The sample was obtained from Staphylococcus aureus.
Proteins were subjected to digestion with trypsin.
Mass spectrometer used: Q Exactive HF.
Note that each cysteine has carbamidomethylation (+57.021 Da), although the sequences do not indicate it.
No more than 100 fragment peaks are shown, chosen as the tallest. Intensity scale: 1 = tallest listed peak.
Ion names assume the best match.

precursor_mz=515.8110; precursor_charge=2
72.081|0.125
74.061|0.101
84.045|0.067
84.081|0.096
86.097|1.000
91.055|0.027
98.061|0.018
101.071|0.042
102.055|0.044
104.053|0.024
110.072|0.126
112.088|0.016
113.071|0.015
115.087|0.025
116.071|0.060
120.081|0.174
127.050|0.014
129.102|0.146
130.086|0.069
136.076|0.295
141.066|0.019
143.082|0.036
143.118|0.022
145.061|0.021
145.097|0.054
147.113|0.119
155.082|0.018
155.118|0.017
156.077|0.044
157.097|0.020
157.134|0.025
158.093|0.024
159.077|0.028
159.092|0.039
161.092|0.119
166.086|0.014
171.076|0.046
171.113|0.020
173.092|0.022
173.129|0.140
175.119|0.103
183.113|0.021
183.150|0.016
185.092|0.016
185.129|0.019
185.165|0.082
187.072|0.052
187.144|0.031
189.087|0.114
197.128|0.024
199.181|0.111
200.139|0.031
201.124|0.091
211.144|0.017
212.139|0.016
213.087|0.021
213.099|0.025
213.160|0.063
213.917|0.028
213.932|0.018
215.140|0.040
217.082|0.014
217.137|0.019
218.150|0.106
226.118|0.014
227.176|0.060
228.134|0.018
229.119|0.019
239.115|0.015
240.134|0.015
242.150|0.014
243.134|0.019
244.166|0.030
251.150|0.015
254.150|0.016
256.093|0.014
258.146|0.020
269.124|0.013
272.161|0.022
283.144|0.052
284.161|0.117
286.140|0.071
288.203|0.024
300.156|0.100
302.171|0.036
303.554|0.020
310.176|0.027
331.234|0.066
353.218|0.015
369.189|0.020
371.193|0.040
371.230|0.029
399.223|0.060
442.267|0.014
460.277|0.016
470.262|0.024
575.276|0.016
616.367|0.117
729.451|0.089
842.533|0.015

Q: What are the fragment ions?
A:
86.097,Imm-L/I
129.102,y1-H2O
72.081,Imm-V
147.113,y1
161.092,a2
284.161,b3-H2O
616.367,y6
189.087,b2
199.181,int(IL-CO)
218.150,y2
74.061,a1
300.156,int(GEL)
84.081,Imm-K-NH3
201.124,y2-NH3
729.451,y7
185.165,int(LV-CO)
286.140,int(VGE)
130.086,y1-NH3
84.045,Imm-E-H2O
331.234,y3
213.160,int(LV)
227.176,int(IL)
399.223,int(LVGE)
187.072,int(GE)
171.076,b2-H2O
102.055,Imm-E
371.193,int(GELA)
215.140,int(EL-CO)
302.171,b3
200.139,y2-H2O
159.077,int(GE-CO)
157.134,int(LA-CO)
157.097,int(VG)
185.129,int(LA)
243.134,int(EL)
460.277,y4
842.533,y8
442.267,y4-H2O

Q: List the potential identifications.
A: TSILVGELAK (0.99)